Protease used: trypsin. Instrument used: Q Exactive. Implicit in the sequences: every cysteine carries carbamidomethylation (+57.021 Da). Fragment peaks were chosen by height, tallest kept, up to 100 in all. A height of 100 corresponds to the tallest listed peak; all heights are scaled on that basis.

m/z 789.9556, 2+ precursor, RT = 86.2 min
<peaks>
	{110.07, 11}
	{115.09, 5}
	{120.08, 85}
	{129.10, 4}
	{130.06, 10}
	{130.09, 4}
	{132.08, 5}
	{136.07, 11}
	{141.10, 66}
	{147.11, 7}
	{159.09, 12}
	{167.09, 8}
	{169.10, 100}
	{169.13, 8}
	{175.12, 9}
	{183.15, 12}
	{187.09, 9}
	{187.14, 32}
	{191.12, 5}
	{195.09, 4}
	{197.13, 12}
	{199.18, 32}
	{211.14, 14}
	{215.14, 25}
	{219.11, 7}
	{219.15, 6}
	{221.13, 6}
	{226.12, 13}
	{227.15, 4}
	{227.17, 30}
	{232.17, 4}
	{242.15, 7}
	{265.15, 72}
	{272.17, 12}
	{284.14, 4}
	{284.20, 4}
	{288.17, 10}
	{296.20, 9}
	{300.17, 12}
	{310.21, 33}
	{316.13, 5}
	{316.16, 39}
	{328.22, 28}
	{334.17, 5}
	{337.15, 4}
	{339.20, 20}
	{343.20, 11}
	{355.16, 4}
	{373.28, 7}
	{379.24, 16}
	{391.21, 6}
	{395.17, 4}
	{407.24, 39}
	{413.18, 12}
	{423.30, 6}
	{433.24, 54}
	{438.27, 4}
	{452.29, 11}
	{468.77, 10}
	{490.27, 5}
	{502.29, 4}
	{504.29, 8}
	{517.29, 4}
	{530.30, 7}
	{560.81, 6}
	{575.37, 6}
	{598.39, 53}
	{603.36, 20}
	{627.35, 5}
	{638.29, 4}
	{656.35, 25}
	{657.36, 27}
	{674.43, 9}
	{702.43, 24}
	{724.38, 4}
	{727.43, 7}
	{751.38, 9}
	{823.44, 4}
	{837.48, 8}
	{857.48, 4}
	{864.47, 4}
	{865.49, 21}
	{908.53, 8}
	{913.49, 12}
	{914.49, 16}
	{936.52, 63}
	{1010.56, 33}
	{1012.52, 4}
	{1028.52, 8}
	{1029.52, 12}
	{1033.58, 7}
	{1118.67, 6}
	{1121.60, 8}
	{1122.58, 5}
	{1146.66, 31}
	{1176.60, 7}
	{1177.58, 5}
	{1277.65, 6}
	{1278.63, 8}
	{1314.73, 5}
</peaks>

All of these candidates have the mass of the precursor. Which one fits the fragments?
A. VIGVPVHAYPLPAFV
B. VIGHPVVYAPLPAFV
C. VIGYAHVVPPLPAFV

Answer: B

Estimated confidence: high, 99%
What each peak is:
110.07: H immonium
120.08: F immonium
136.07: Y immonium
265.15: y(2)
296.20: internal-PVV
316.16: internal-PAF
334.17: internal-VYA
379.24: a(4)
391.21: internal-GHPV
407.24: b(4)
433.24: y(4)
468.77: b(9)(2+)
504.29: b(5)
517.29: b(10)(2+)
530.30: internal-PVVYA
575.37: a(6)
603.36: b(6)
627.35: internal-PVVYAP
674.43: a(7)
702.43: b(7)
865.49: b(8)
908.53: a(9)
936.52: b(9)
1033.58: b(10)
1118.67: a(11)
1146.66: b(11)
Probably mixed in: LITIQPWEPQLIK, 2+, precursor 789.96. Ions: y(1) 147.11, b(2) 227.17, b(3) 328.22, y(3) 373.28, y(5) 598.39, y(6) 727.43, y(8) 1010.56